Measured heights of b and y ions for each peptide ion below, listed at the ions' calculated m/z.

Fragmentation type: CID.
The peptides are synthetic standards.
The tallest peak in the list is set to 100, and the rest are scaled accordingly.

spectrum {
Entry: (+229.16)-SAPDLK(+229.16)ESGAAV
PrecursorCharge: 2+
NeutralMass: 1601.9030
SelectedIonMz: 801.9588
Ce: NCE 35
m/z (Th)  norm. int.  assignment
317.202  13  b1
388.239  20  b2
535.834  14  b6²⁺
600.319  100  b4
608.343  2  y10²⁺
643.861  19  y11²⁺
672.382  28  b9²⁺
707.901  89  b10²⁺
713.403  4  b5
743.419  74  b11²⁺
890.514  8  y7
1003.599  72  y8
1070.661  3  b6
1118.625  3  y9
1199.704  2  b7
1215.678  42  y10
1286.715  12  y11
}

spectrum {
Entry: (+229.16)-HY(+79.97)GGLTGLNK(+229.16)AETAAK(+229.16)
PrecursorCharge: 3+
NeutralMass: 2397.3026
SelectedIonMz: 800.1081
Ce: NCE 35
m/z (Th)  norm. int.  assignment
362.654  2  b4²⁺
367.229  27  b1
376.276  35  y1
447.313  34  y2
498.231  2  b7²⁺
518.350  31  y3
588.871  43  y7²⁺
610.259  21  b2
619.398  73  y4
645.893  73  y8²⁺
667.280  9  b3
702.435  35  y9²⁺
724.302  18  b4
730.945  80  y10²⁺
748.440  93  y5
781.469  94  y11²⁺
790.424  57  b10²⁺
819.477  43  y6
825.942  43  b11²⁺
837.386  41  b5
838.011  11  y12²⁺
866.522  32  y13²⁺
890.463  100  b12²⁺
895.033  72  y14²⁺
938.433  8  b6
940.987  5  b13²⁺
976.506  52  b14²⁺
995.455  8  b7
1012.024  26  b15²⁺
1016.548  70  y15²⁺
1108.539  21  b8
1176.735  6  y7
1222.582  17  b9
1290.778  5  y8
1403.862  2  y9
1460.884  5  y10
1561.931  1  y11
1789.058  1  y14
}

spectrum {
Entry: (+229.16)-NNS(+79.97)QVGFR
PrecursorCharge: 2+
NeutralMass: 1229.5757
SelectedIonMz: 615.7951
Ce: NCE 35
m/z (Th)  norm. int.  assignment
175.119  8  y1
322.187  27  y2
344.213  21  b1
379.209  78  y3
387.171  2  y6²⁺
444.192  2  y7²⁺
458.256  15  b2
478.277  44  y4
606.336  100  y5
625.254  2  b3
753.313  3  b4
773.334  13  y6
852.381  67  b5
887.377  8  y7
909.403  28  b6
1056.471  25  b7
}